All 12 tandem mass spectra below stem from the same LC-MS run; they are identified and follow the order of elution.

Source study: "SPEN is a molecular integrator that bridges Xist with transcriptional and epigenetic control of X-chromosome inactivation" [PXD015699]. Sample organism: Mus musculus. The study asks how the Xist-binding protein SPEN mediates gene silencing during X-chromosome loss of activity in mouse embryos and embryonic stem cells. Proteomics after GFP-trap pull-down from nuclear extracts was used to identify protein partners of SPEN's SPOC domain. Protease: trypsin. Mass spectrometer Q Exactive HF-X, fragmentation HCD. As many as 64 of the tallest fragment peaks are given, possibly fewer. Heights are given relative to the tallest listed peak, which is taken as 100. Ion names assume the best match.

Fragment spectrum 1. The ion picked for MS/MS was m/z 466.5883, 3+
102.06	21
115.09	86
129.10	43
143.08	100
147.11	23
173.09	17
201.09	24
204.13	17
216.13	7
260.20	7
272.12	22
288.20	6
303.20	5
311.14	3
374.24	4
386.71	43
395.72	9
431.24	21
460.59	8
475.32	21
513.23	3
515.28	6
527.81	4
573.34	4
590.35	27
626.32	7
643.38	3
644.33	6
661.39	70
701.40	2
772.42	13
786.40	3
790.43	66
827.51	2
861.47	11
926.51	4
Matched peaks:
147.11: y1+ +K
204.13: y2+ +G
303.20: y3+ +V
374.24: y4+ +A
573.34: y6+ +QA
701.40: y7+ +Q
926.51: y9+ +PQ
527.81: y10++ +K
129.10: y1-H2O+
460.59: parent-H2O+++
Potential peptides:
1. QSQKPQQQAAVGK, 90%
Looks chimeric with: AAEADSKLK, charge 2, m/z 466.76; its peaks: b2+ 143.08, y2+ 260.20, b3+ 272.12, y4+ 475.32, y5+ 590.35, y6+ 661.39, b8+ 786.40, y7+ 790.43, y8+ 861.47

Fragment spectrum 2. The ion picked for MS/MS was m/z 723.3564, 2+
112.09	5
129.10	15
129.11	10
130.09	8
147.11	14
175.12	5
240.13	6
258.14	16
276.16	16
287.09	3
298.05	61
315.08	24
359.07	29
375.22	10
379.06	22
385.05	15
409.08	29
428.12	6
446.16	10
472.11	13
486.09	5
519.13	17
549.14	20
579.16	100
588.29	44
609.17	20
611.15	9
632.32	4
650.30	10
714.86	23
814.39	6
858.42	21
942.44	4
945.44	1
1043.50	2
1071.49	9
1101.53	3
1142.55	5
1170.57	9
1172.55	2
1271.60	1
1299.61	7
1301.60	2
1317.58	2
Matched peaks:
147.11: y1+ +K
276.16: y2+ +E
375.22: y3+ +V
632.32: y5+ +QE
858.42: y7+ +PE
1101.53: y9+ +KD
588.29: b5+
814.39: b7+ +PE
942.44: b8+ +Q
1071.49: b9+ +E
1170.57: b10+ +V
1299.61: b11+ +E
650.30: b11++
129.10: y1-H2O+
130.09: y1-NH3+
258.14: y2-H2O+
1043.50: a9+
1271.60: a11+
112.09: immonium R-NH3
129.11: immonium R
Potential peptides:
1. MGRKDPEQEVEK, 99%

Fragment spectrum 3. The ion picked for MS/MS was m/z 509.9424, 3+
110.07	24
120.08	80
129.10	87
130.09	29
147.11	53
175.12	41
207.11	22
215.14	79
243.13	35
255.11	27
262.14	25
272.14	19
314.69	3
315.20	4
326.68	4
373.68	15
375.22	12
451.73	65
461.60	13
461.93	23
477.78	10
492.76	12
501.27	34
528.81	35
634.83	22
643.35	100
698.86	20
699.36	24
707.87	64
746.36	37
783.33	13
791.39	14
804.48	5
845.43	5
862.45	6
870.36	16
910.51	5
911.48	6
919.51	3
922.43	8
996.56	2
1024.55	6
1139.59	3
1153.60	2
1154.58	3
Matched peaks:
147.11: y1+ +K
262.14: y2+ +D
375.22: y3+ +I
314.69: y6++ +PGV
528.81: y10++
643.35: y12++ +ND
707.87: y13++ +E
243.13: b2+ +LE
1153.60: b11+
129.10: y1-H2O+
130.09: y1-NH3+
634.83: y12-NH3++
698.86: y13-H2O++
699.36: y13-NH3++
215.14: a2+
Potential peptides:
1. LENDGSRKPGVIDK, 99%

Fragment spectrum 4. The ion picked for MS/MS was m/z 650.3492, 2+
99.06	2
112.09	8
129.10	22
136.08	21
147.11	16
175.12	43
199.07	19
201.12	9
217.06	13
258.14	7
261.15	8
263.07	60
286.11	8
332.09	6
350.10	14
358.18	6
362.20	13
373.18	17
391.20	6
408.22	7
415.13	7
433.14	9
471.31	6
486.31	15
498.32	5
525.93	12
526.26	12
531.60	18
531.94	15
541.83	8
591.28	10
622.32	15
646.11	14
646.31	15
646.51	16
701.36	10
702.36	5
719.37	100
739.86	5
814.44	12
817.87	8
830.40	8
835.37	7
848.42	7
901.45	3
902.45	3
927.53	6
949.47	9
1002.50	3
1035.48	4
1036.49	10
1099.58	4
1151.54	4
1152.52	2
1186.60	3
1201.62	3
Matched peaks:
147.11: y1+ +K
261.15: y2+ +N
486.31: y4+ +PK
814.44: y8+
927.53: y9+ +L
1099.58: y11+ +GD
1186.60: y12+ +S
201.12: b2+ +LS
258.14: b3+ +G
373.18: b4+ +D
129.10: y1-H2O+
Potential peptides:
1. LSGDLEAGAPKNK, 90%
Looks chimeric with: M(ox)DSTEPPYSQK, charge 2, m/z 649.78; its peaks: b2+ 263.07, b3+ 350.10, y3+ 362.20, y5+ 622.32, y6+ 719.37, y7+ 848.42, y8+ 949.47, y9+ 1036.49

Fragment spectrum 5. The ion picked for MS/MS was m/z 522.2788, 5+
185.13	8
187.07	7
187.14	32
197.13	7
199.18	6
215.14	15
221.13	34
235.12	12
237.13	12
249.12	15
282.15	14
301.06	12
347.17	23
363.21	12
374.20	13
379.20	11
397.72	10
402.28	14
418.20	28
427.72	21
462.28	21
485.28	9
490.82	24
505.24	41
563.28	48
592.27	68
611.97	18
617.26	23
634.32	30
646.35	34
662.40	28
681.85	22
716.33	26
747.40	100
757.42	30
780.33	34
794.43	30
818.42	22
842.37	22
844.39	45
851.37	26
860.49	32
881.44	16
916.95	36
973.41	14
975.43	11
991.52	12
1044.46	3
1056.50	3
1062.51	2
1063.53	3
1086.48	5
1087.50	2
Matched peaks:
402.28: y3+ +VKR
646.35: y5+ +ED
747.40: y6+ +T
374.20: y6++
860.49: y7+ +L
991.52: y8+ +M
881.44: y15++
916.95: y16++ +A
363.21: b3+ +KPH
462.28: b4+ +V
662.40: b6+ +VT
Potential peptides:
1. KPHVVTIAGENRDAQMLTEDVKR, 90%

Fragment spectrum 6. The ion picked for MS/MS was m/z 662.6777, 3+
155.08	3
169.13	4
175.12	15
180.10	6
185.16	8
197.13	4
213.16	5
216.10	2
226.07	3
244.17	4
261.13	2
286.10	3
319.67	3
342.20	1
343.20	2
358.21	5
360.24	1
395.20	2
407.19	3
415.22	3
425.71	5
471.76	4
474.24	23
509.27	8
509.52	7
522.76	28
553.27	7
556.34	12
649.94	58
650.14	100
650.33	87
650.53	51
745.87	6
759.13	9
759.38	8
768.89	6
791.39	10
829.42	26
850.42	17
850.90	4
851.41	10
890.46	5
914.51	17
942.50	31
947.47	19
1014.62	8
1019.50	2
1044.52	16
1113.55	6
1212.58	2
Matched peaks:
175.12: y1+ +R
343.20: y3+ +PA
319.67: y6++ +HGT
850.42: y8+ +PD
425.71: y8++
947.47: y9+ +P
474.24: y9++
1044.52: y10+ +P
522.76: y10++
553.27: b5+
829.42: b7+ +LY
415.22: b7++
942.50: b8+ +L
471.76: b8++
914.51: a8+
407.19: internal PPPD
Potential peptides:
1. RPPSDLYLPPPDHGTPAR, 90%

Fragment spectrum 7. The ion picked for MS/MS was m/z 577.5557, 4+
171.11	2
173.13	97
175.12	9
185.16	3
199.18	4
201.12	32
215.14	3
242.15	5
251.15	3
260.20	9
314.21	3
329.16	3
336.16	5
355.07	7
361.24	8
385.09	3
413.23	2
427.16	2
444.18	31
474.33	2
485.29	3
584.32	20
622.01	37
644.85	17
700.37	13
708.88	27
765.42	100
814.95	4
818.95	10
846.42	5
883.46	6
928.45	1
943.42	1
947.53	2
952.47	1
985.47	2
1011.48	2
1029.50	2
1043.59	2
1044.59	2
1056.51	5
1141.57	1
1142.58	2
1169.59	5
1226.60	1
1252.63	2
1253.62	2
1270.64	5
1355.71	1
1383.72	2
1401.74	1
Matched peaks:
175.12: y1+ +R
1043.59: y9+
818.95: y14++
622.01: y16+++ +AR
329.16: b3+ +RGD
444.18: b4+ +D
336.16: b6++ +AR
427.16: b4-NH3+
1044.59: y9+ isotope
Potential peptides:
1. RGDDARPGPWRPFVKPGGWR, 90%

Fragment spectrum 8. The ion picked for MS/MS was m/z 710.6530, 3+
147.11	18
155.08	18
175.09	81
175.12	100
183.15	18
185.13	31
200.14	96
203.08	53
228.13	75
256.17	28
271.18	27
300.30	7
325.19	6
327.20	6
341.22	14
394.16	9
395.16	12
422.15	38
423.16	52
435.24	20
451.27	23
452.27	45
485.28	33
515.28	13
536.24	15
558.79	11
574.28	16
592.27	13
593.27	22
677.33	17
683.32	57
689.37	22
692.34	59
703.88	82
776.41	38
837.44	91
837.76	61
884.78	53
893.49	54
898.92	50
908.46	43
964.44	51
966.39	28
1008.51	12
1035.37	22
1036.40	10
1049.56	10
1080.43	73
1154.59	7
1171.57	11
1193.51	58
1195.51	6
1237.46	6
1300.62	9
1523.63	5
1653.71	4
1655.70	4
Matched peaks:
147.11: y1+ +K
893.49: y7+
1008.51: y8+ +D
1171.57: y9+ +Y
1300.62: y10+ +E
898.92: y15++
964.44: y16++ +M
203.08: b2+ +AM
1237.46: b11+
175.09: a2+
Potential peptides:
1. AMMSQSGHEYDPINYMKK, 90%
Looks chimeric with: NIINEEDADTMR, charge 2, m/z 710.82; its peaks: y1+ 175.12, b2+ 228.13, b3+ 341.22, y5+ 593.27, y9+ 1080.43, y10+ 1193.51

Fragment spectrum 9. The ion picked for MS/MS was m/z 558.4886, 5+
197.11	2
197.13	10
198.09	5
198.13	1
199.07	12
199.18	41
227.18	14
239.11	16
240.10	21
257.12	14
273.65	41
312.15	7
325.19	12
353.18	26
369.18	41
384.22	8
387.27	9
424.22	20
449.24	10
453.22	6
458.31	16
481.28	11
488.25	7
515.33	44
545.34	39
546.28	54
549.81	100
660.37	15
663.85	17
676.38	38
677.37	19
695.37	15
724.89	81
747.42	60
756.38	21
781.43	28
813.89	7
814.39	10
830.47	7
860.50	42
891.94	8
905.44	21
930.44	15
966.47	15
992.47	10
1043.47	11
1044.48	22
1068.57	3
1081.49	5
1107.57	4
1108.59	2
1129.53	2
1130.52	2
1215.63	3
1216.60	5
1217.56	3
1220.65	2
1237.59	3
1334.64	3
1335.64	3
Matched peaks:
449.24: y3+ +HHR
546.28: y4+ +P
273.65: y4++
905.44: y7+ +PFD
453.22: y7++
992.47: y8+ +S
1129.53: y9+ +H
756.38: y13++
813.89: y14++ +D
891.94: y16++ +GV
199.07: b2-H2O+
695.37: b7-H2O+
814.39: y14++ isotope
1130.52: y9+ isotope
Potential peptides:
1. ESIPAKSPVPGVDPVVSHSPFDPHHR, 90%
Looks chimeric with: QQIAMSAIVR, charge 2, m/z 558.81; its peaks: b2+ 257.12, y3+ 387.27, y4+ 458.31, y5+ 545.34, y6+ 676.38, y7+ 747.42, y8+ 860.50

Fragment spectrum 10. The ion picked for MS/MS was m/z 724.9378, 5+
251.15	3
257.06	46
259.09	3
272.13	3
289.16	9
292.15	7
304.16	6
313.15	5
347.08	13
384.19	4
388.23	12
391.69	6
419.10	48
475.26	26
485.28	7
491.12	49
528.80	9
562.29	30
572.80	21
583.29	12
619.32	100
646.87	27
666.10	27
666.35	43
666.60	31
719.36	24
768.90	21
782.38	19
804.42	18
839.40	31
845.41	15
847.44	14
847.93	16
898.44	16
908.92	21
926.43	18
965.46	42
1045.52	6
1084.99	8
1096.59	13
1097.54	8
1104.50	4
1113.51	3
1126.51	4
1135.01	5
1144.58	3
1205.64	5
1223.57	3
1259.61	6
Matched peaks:
289.16: y2+ +NR
388.23: y3+ +V
475.26: y4+ +S
562.29: y5+ +S
619.32: y6+ +G
782.38: y7+ +Y
391.69: y7++
839.40: y8+ +G
926.43: y9+ +S
583.29: b7+
292.15: b7++
1259.61: b14+
908.92: b19++
965.46: b20++ +L
272.13: y2-NH3+
Potential peptides:
1. GRPGSGASGVGNVYHFSDALKEEESYSGYGSSVNR, 90%

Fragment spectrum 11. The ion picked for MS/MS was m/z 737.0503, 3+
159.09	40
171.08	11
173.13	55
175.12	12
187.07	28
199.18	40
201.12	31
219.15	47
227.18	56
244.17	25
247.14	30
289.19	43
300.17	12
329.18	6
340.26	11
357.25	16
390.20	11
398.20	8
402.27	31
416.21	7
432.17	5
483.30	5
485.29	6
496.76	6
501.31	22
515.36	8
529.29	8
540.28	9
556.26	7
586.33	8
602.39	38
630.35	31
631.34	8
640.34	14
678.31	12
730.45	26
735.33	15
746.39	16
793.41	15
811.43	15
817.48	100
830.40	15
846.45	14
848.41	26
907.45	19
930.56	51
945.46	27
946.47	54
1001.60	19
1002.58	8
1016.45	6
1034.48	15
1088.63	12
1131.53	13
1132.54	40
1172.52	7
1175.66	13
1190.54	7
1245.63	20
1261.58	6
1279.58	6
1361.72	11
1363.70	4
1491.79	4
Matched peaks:
289.19: y3+ +AAK
402.27: y4+ +I
515.36: y5+ +I
602.39: y6+ +S
730.45: y7+ +Q
817.48: y8+ +S
930.56: y9+ +L
1001.60: y10+ +A
501.31: y10++
1088.63: y11+ +S
1175.66: y12+ +S
1361.72: y14+ +GE
247.14: b2+ +VF
678.31: b6+
735.33: b7+ +G
848.41: b8+ +L
1034.48: b10+ +GE
1279.58: b13+ +SSA
201.12: y2-NH3+
830.40: b8-H2O+
1190.54: b12-H2O+
1261.58: b13-H2O+
219.15: a2+
187.07: internal GE
199.18: internal II-CO
227.18: internal II
329.18: internal LSQ
416.21: internal LSQS
432.17: internal SSEQ
Potential peptides:
1. VFSSEQGLGESSALSQSIIAAK, 99%

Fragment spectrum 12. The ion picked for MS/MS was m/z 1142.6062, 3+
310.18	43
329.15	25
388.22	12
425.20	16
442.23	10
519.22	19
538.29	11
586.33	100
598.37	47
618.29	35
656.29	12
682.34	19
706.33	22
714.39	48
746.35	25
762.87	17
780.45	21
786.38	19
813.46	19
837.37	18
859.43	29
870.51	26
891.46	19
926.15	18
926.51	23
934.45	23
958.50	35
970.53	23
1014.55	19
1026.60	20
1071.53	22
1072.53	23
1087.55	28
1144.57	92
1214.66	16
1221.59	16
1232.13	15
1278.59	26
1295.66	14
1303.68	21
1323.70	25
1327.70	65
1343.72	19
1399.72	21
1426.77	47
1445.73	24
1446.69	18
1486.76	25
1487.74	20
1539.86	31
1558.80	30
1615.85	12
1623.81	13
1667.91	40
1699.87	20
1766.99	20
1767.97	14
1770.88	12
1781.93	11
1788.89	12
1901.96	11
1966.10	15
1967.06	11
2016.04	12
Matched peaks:
310.18: y2+ +YK
425.20: y3+ +D
538.29: y4+ +L
1399.72: y12+
1486.76: y13+ +S
1623.81: y14+ +H
1770.88: y15+ +F
329.15: b3+ +DNV
442.23: b4+ +I
970.53: b17++
1558.80: b28++
Potential peptides:
1. DNVILSDIRKPPAHVFHSGPFVYANILDYK, 90%